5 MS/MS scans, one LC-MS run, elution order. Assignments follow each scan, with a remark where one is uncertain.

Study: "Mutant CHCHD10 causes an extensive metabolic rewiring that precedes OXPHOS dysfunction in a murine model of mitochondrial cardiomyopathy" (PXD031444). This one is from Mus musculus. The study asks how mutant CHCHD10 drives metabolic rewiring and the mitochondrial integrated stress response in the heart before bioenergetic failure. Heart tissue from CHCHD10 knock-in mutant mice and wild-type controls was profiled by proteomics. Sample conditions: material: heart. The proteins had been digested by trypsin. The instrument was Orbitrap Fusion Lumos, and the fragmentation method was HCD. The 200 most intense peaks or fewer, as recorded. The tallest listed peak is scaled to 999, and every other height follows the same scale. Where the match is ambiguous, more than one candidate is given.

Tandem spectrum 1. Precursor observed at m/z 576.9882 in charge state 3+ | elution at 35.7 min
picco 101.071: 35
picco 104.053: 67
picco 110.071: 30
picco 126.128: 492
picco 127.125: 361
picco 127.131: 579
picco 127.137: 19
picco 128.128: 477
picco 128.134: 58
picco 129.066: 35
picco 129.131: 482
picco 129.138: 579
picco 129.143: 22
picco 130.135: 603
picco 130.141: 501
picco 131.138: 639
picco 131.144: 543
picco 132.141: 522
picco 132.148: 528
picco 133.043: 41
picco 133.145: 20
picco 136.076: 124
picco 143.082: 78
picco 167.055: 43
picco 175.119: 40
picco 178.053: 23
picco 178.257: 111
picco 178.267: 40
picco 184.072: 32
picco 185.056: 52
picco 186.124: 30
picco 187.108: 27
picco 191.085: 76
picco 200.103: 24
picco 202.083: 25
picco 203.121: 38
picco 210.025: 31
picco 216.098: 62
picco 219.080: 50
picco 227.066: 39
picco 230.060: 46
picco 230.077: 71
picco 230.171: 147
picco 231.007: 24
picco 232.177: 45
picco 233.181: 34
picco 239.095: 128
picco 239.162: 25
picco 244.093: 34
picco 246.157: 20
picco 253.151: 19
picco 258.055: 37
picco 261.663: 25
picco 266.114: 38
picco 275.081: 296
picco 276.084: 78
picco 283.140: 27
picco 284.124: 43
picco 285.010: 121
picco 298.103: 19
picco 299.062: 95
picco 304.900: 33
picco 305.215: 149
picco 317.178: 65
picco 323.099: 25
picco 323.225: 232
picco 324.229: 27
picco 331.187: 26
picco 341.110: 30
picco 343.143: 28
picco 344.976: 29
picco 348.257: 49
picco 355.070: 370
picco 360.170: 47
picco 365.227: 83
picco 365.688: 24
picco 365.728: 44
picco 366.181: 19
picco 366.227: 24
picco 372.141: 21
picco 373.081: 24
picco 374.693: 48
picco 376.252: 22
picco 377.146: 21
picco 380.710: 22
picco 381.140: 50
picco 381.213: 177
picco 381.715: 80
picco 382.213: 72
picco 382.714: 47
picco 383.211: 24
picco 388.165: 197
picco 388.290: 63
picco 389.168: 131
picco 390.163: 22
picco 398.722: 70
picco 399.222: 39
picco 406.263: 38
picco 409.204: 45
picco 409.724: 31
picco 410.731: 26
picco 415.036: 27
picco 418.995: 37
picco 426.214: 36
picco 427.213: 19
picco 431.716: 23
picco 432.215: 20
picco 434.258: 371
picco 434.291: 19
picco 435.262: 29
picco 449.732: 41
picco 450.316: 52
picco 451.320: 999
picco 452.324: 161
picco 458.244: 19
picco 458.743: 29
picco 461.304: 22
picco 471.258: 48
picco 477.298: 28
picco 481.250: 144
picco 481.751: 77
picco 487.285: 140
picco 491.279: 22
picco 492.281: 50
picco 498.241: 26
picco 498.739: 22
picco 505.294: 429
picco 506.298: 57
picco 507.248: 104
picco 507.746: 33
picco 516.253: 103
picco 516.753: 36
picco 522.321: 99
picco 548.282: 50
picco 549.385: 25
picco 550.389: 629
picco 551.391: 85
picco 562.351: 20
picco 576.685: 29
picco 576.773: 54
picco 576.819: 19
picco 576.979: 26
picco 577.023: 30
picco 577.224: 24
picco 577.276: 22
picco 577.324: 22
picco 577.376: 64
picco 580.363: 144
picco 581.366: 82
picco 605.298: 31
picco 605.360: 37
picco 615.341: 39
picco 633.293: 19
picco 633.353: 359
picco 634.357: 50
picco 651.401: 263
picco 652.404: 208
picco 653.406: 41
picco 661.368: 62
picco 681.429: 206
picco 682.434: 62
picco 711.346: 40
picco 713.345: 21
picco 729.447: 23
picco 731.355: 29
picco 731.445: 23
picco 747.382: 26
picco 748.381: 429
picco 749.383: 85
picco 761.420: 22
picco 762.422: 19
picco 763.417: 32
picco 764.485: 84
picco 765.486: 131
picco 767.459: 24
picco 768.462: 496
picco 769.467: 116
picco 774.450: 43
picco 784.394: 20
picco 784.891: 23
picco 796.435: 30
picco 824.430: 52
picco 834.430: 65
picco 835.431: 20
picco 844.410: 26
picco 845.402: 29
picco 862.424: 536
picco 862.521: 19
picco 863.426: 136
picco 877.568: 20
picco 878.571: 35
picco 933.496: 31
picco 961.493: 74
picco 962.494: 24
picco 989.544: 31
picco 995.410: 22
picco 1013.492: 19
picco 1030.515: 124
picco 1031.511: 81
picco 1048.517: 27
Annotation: 101.071 immonium Q, 104.053 immonium M, 126.128 reporter, 127.125 reporter, 127.131 reporter, 127.137 reporter, 128.128 reporter, 128.134 reporter, 129.131 reporter, 129.138 reporter, 129.143 reporter, 130.135 reporter, 130.141 reporter, 131.138 reporter, 131.144 reporter, 132.141 reporter, 132.148 reporter, 133.145 reporter, 187.108 int(VS), 191.085 int(SM-28), 200.103 int(AQ), 202.083 int(N[+0.9840]N-28), 216.098 int(QN[+0.9840]-28), 219.080 int(SM), 230.077 int(N[+0.9840]N), 244.093 int(QN[+0.9840]), 305.215 intact tag, 406.263 a1, 434.258 b1, 434.291 y1-17, 435.262 b1 M+1, 451.320 y1, 452.324 y1 M+1, 477.298 a2, 487.285 b2-18, 505.294 b2, 506.298 b2 M+1, 550.389 y2, 551.391 y2 M+1, 605.360 a3, 615.341 b3-18, 633.353 b3, 634.357 b3 M+1, 681.429 y3, 682.434 y3 M+1, 731.355 b4-17, 748.381 b4, 749.383 b4 M+1, 768.462 y4, 769.467 y4 M+1, 834.430 a5, 835.431 a5 M+1, 844.410 b5-18, 845.402 b5-17, 862.424 b5, 863.426 b5 M+1, 933.496 a6, 961.493 b6, 962.494 b6 M+1, 1030.515 b7-18, 1031.511 b7-18 M+1, 1048.517 b7
Top hit: [+304.2071]-EAQN[+0.9840]NVSMVK[+304.2071]
Confidence: 0.99

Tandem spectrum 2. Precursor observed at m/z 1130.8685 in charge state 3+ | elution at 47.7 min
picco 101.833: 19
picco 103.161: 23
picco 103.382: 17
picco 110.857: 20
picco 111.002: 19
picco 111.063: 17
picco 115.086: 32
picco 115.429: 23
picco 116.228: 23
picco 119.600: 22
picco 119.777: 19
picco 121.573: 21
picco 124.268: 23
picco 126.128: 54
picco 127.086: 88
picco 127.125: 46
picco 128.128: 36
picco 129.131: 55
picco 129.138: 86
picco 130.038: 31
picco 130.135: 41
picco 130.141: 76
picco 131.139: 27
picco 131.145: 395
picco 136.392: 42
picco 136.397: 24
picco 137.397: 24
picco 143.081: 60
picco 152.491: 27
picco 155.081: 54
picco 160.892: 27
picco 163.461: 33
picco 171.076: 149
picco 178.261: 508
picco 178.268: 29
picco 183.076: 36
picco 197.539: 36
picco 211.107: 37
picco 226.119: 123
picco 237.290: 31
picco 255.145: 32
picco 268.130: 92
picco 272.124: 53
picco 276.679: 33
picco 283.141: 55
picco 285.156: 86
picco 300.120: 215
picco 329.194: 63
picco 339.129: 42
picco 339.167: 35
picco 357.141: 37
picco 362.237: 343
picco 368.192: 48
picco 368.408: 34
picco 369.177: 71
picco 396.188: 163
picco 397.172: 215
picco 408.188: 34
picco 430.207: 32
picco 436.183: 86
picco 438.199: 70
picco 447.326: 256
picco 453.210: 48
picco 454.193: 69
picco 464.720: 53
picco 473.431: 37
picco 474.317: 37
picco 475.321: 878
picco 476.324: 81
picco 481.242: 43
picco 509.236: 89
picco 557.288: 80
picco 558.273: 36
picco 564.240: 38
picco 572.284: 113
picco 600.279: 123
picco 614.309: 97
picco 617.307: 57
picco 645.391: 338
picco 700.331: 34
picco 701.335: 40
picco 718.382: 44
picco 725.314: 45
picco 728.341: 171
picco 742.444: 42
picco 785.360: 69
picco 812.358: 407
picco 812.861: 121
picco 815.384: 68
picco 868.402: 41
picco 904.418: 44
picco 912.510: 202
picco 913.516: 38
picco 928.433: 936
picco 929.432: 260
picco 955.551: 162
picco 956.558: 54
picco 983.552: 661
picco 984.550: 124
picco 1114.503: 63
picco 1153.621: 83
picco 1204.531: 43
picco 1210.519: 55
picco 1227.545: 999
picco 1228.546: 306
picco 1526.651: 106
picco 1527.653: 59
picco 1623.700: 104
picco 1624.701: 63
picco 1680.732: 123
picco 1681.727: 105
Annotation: 126.128 reporter, 127.086 int(GP-28), 127.125 reporter, 128.128 reporter, 129.131 reporter, 129.138 reporter, 130.135 reporter, 130.141 reporter, 131.139 reporter, 131.145 reporter, 143.081 int(P[+15.9949]G-28), 155.081 int(GP), 171.076 int(P[+15.9949]G), 211.107 int(PP[+15.9949]), 226.119 int(PQ), 255.145 y2-17, 268.130 int(P[+15.9949]GP), 283.141 int(GPQ), 300.120 int(P[+15.9949]GE), 329.194 y3, 339.167 int(PP[+15.9949]GA), 357.141 int(GEP[+15.9949]G), 362.237 b1, 396.188 int(P[+15.9949]GPQ), 397.172 int(PP[+15.9949]GE), 430.207 int(PQGF), 438.199 int(P[+15.9949]GPP[+15.9949]G), 447.326 a2, 453.210 int(P[+15.9949]GPQG), 464.720 y10^2+, 475.321 b2, 476.324 b2 M+1, 509.236 int(P[+15.9949]GPP[+15.9949]GA), 557.288 y5, 600.279 int(P[+15.9949]GPQGF), 614.309 y6, 645.391 b4, 701.335 y7, 742.444 b5, 812.358 y17^2+, 812.861 y17^2+ M+1, 815.384 y9, 912.510 b7, 913.516 b7 M+1, 928.433 y10, 929.432 y10 M+1, 955.551 a8, 956.558 a8 M+1, 983.552 b8, 984.550 b8 M+1, 1114.503 y12, 1153.621 b10, 1204.531 y25^2+, 1210.519 y13-17, 1227.545 y13, 1228.546 y13 M+1, 1526.651 y16, 1527.653 y16 M+1, 1623.700 y17, 1624.701 y17 M+1, 1680.732 y18, 1681.727 y18 M+1
Top hit: [+304.2071]-GLP[+15.9949]GPP[+15.9949]GAP[+15.9949]GPQGFQGPP[+15.9949]GEP[+15.9949]GEP[+15.9949]GGSGPMGPR
Confidence: 0.70

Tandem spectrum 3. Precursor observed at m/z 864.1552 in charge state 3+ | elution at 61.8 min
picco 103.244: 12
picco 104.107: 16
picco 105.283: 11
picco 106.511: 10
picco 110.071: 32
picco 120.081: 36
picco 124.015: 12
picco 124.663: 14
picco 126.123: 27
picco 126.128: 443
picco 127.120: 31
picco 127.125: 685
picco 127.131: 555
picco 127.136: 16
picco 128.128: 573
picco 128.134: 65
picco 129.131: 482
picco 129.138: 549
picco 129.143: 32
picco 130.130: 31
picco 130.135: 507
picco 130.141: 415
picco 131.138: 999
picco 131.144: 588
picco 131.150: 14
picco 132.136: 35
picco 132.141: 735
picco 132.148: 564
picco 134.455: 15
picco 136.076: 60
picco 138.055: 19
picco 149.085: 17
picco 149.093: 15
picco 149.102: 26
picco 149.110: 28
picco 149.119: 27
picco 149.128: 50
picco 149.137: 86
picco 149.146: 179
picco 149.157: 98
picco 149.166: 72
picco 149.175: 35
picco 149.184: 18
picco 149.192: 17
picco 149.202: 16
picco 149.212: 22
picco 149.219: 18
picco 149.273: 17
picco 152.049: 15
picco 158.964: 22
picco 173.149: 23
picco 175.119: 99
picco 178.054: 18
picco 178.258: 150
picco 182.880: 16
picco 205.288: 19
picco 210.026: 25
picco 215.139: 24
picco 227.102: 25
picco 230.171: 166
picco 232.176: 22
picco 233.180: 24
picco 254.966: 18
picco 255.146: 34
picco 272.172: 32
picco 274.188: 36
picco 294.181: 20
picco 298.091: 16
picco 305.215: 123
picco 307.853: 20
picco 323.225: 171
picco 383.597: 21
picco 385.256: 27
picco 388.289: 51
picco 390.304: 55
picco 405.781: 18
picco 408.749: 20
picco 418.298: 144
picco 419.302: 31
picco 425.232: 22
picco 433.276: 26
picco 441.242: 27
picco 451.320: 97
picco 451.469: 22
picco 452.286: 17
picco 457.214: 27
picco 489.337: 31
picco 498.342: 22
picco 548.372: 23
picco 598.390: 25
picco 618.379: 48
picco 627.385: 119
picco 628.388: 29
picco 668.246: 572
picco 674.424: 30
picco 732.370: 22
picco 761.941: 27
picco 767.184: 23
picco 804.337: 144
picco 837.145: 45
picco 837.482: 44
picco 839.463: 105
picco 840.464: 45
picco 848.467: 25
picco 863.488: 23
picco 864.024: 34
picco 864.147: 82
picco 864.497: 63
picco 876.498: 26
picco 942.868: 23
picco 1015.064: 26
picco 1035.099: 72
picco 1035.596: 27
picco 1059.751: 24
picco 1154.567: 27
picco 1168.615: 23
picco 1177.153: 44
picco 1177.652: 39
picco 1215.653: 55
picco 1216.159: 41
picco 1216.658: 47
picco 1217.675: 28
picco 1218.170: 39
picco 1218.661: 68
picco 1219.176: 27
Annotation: 126.123 reporter, 126.128 reporter, 127.120 reporter, 127.125 reporter, 127.131 reporter, 127.136 reporter, 128.128 reporter, 128.134 reporter, 129.131 reporter, 129.138 reporter, 129.143 reporter, 130.130 reporter, 130.135 reporter, 130.141 reporter, 131.138 reporter, 131.144 reporter, 131.150 reporter, 132.136 reporter, 132.141 reporter, 132.148 reporter, 175.119 y1, 255.146 y2-17, 272.172 y2, 305.215 intact tag, 385.256 y3, 390.304 a1, 418.298 b1, 419.302 b1 M+1, 489.337 b2, 498.342 y4, 618.379 b3, 627.385 y5, 628.388 y5 M+1, 761.941 b8^2+, 839.463 y7, 840.464 y7 M+1, 848.467 b5
Top hit: [+304.2071]-IAETEQNK[+304.2071]VEPDELLPR at M+1
Confidence: 0.99

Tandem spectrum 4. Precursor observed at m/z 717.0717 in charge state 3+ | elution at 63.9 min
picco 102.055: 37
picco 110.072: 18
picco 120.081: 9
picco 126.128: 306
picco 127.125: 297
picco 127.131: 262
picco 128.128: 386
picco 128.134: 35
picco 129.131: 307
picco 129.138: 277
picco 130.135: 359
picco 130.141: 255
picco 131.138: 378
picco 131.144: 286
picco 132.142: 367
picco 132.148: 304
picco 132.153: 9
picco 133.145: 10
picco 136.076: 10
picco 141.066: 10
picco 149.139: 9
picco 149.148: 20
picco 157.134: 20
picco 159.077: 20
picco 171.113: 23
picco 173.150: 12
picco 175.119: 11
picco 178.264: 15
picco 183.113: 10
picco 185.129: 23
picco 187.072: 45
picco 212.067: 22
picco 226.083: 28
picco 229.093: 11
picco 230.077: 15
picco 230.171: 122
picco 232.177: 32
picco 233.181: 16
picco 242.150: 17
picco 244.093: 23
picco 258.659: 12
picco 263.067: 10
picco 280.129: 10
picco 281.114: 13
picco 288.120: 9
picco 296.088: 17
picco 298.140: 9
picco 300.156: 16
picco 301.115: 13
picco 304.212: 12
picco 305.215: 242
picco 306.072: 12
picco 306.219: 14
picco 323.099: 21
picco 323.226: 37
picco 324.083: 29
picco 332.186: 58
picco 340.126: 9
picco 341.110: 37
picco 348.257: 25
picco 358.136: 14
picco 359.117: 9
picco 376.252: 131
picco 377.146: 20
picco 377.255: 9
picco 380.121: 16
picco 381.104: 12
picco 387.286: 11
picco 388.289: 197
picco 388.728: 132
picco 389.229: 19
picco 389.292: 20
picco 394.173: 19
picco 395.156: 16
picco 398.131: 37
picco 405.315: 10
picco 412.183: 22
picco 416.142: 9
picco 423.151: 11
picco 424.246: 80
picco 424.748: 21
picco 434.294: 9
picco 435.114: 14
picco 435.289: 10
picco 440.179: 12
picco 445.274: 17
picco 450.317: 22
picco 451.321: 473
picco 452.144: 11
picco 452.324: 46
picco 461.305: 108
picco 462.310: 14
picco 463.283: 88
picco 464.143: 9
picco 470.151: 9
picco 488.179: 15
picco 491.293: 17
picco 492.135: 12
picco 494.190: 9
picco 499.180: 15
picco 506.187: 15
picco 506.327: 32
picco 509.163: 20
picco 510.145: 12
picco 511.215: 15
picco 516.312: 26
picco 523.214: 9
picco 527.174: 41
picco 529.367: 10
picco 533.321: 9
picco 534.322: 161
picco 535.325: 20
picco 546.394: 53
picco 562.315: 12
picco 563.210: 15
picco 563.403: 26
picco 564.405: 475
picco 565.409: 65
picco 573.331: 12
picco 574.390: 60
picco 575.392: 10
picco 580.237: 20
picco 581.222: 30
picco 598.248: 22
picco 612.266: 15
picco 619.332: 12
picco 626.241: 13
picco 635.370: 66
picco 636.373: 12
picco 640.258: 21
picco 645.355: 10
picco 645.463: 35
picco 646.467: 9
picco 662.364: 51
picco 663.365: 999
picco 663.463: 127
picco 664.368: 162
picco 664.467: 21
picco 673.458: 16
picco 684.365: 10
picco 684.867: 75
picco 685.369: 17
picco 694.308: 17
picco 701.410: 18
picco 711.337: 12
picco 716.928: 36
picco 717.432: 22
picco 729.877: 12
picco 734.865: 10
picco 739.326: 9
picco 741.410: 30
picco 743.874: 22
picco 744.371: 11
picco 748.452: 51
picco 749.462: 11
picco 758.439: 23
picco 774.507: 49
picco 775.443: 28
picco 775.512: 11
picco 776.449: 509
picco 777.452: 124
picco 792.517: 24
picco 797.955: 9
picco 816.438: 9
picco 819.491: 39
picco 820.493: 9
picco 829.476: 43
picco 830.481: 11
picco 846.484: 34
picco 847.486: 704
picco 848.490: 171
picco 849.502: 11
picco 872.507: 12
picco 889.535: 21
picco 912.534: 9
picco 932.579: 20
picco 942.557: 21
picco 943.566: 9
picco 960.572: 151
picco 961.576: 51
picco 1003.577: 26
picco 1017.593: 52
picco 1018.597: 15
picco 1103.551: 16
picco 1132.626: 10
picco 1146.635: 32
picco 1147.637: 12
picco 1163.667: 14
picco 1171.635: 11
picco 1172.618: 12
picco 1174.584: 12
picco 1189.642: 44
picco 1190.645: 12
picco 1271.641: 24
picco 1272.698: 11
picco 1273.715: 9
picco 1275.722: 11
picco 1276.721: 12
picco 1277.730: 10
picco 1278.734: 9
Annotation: 102.055 immonium E, 126.128 reporter, 127.125 reporter, 127.131 reporter, 128.128 reporter, 128.134 reporter, 129.131 reporter, 129.138 reporter, 130.135 reporter, 130.141 reporter, 131.138 reporter, 131.144 reporter, 132.142 reporter, 132.148 reporter, 132.153 reporter, 133.145 reporter, 141.066 int(SA-18), 157.134 int(LA-28), 159.077 int(SA), 171.113 int(LG), 185.129 int(LA), 187.072 int(GE), 212.067 int(N[-17.0265]N), 226.083 int(NE-18), 242.150 int(ALG), 244.093 int(NE), 288.120 int(SAE), 300.156 int(LGE), 305.215 intact tag, 306.219 intact tag M+1, 323.099 int(EN[-17.0265]N-18), 341.110 int(EN[-17.0265]N), 348.257 a1, 376.252 b1, 377.255 b1 M+1, 398.131 int(GEN[-17.0265]N), 434.294 y1-17, 435.289 a2, 440.179 int(N[-17.0265]NEV), 445.274 b2-18, 451.321 y1, 452.324 y1 M+1, 463.283 b2, 470.151 int(EN[-17.0265]NE), 506.327 a3, 516.312 b3-18, 534.322 b3, 535.325 b3 M+1, 546.394 y2-18, 564.405 y2, 565.409 y2 M+1, 635.370 a4, 636.373 a4 M+1, 645.355 b4-18, 645.463 y3-18, 646.467 y3-18 M+1, 663.365 b4, 664.368 b4 M+1, 748.452 a5, 749.462 a5 M+1, 758.439 b5-18, 774.507 y4-18, 775.512 y4-18 M+1, 776.449 b5, 777.452 b5 M+1, 792.517 y4, 819.491 a6, 820.493 a6 M+1, 829.476 b6-18, 830.481 b6-18 M+1, 847.486 b6, 848.490 b6 M+1, 889.535 y5-17, 932.579 a7, 942.557 b7-18, 943.566 b7-18 M+1, 960.572 b7, 961.576 b7 M+1, 1003.577 y6, 1017.593 b8, 1018.597 b8 M+1, 1132.626 y7, 1146.635 b9, 1147.637 b9 M+1, 1171.635 y8-18, 1172.618 y8-17, 1189.642 y8, 1190.645 y8 M+1
Top hit: [+304.2071]-ASAELALGEN[-17.0265]NEVLK[+304.2071]
Confidence: 0.60
Competing matches: [+304.2071]-ASAELALGENN[-17.0265]EVLK[+304.2071] 0.15
Too few site-determining ions to place the modification firmly.

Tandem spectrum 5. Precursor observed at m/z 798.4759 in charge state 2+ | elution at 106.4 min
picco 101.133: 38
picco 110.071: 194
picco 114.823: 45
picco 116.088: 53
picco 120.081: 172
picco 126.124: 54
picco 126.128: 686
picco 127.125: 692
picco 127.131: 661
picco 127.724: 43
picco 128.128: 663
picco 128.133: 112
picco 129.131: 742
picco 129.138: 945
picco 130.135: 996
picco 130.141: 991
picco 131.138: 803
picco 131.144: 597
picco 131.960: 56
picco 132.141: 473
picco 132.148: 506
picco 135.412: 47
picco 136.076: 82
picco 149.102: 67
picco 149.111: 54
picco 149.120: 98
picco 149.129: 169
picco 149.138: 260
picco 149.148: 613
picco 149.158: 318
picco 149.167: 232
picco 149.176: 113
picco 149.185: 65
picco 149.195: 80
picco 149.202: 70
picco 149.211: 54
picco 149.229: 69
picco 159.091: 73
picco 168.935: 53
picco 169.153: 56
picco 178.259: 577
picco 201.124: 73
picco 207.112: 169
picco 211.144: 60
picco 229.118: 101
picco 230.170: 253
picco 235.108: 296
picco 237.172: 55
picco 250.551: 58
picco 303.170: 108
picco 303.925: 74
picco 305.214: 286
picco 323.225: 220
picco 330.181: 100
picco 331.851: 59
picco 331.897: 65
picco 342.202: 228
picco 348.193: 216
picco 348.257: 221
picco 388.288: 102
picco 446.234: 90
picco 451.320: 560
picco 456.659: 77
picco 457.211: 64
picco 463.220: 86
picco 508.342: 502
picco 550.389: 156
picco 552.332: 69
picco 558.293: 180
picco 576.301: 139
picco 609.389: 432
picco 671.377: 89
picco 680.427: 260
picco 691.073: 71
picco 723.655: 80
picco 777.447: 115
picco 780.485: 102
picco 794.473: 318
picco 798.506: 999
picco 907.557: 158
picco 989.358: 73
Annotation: 120.081 immonium F, 126.124 reporter, 126.128 reporter, 127.125 reporter, 127.131 reporter, 128.128 reporter, 128.133 reporter, 129.131 reporter, 129.138 reporter, 130.135 reporter, 130.141 reporter, 131.138 reporter, 131.144 reporter, 132.141 reporter, 132.148 reporter, 207.112 a2, 235.108 b2, 305.214 intact tag, 330.181 b3-18, 342.202 int(LLD), 348.193 b3, 451.320 y1, 508.342 y2, 558.293 b5-18, 576.301 b5, 609.389 y3, 671.377 b6-18, 680.427 y4, 777.447 y5-17, 794.473 y5, 907.557 y6
Top hit: SFLLDLLNATGK[+304.2071]
Confidence: 0.99